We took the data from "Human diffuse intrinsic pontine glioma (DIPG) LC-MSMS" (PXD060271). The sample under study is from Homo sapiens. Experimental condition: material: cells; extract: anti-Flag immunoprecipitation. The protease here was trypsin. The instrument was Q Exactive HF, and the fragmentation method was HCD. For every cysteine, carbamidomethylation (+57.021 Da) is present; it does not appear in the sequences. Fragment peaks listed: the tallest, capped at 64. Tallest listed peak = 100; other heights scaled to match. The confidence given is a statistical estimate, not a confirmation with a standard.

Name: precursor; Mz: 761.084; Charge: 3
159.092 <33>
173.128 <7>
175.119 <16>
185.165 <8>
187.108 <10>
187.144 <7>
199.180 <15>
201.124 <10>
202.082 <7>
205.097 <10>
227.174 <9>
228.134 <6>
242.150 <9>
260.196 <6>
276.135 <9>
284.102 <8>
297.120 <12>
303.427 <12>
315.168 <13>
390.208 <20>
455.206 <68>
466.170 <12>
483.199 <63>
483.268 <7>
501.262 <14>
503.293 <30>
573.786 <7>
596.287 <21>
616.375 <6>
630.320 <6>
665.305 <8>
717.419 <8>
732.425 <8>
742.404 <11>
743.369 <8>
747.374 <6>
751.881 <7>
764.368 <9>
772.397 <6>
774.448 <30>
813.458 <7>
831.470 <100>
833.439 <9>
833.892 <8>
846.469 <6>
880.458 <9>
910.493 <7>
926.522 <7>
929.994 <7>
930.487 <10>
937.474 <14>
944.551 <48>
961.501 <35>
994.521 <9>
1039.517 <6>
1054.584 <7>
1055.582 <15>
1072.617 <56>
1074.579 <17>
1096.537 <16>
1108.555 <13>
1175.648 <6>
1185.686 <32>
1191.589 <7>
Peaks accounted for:
175.119,y1 +R
390.208,y4 +GSA
503.293,y5 +I
616.375,y6 +I
717.419,y7 +T
774.448,y8 +G
831.470,y9 +G
944.551,y10 +L
1072.617,y11 +Q
1185.686,y12 +I
297.120,b3 +(pyro)-QAN
483.199,b4 +W
596.287,b5 +L
1096.537,b10
813.458,y9-H2O
1054.584,y11-H2O
1055.582,y11-NH3
466.170,b4-NH3
665.305,b6-H2O
764.368,b7-H2O
455.206,a4
173.128,internal-LS-CO
187.108,internal-SV
199.180,internal-II-CO
201.124,internal-LS
202.082,internal-SN
227.174,internal-II
228.134,internal-NI
242.150,internal-IQ
315.168,internal-SNI
159.092,immonium W
Leading candidate: (pyro)-QANWLSVSNIIQLGGTIIGSAR
Match probability: 99%
PTMs: cyclisation to pyroglutamate on the N-terminus; Elemental formula: C101H165N29O31; Calculated mass: 2280.2226 Da; Bond coverage: 13 of 21; From protein: ATP-dependent 6-phosphofructokinase, liver type (PFKL, P17858); Organism: Homo sapiens; Residues whose order the peaks leave open: Q1-N3, S6-I10, G19-A21